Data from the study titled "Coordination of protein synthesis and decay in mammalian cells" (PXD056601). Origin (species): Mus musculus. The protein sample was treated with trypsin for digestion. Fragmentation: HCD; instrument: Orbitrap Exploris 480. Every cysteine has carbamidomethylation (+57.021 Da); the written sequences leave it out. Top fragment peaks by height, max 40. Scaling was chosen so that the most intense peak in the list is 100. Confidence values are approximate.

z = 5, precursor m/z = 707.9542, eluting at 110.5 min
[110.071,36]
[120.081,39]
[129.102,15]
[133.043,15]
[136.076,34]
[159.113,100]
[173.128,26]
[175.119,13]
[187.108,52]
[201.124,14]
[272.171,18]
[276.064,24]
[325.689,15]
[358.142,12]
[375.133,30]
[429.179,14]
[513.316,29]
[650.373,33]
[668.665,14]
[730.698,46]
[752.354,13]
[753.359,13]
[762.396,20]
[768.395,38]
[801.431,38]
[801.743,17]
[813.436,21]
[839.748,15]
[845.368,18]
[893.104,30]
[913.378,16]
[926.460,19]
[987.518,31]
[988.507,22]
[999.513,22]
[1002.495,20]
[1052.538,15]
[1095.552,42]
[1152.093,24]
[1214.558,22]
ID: SVLGSSTQVCDVISVGERPLAEHDWYHGAIPR
How sure: good
Alternative assignments: n/a
Mods: only the fixed ones
Theoretical neutral mass: 3534.7314 Da
Share of listed intensity explained: 67%
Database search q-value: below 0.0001
Source protein: Tyrosine-protein kinase Fer (Fer, P70451)
Residues: 437-468
Species: Mus musculus
Order taken from the database: S1-V2, L3-V9, C10-V12, S14-V15, G16-D24, G28-I30
Fragment ions:
- y1, 175.119
- y2, 272.171
- y5, 513.316
- y6, 650.373
- y6^2, 325.689
- y7, 813.436
- y8, 999.513
- y17^2, 1002.495
- y17^3, 668.665
- y19^2, 1095.552
- y19^3, 730.698
- y20^2, 1152.093
- y20^3, 768.395
- y23^3, 893.104
- b2, 187.108
- a2, 159.113
- internal IS-28, 173.128
- internal IS, 201.124
- internal CD, 276.064
- internal VCD, 375.133
- H immonium, 110.071
- C(cam) immonium, 133.043
- Y immonium, 136.076